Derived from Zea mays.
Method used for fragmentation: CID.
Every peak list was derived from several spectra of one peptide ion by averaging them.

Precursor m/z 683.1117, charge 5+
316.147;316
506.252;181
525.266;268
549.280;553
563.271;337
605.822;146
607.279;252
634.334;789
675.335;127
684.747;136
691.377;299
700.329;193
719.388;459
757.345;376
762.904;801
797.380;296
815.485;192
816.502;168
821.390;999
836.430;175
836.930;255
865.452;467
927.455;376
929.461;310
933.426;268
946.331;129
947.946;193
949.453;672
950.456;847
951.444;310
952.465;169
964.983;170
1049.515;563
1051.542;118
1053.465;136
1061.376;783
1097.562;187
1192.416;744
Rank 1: KEVDDEDDDMYGAAEGFSGLGLGLGLGHGHGHR
ID confidence: very high, 99%
Next best: -
Modifications: none
Explained intensity: 50%
Backbone bonds with an ion: 15 of 32
Explained peaks: 506.252 [y4], 549.280 [y11^2], 563.271 [y5], 605.822 [y12^2], 634.334 [y13^2], 700.329 [y6], 719.388 [y15^2], 757.345 [y7], 762.904 [y16^2], 836.430 [y17^2], 836.930 [y17^2 13C], 927.455 [y9], 929.461 [y19^2], 964.983 [y20^2], 1061.376 [b9], 1097.562 [y11], 1192.416 [b10]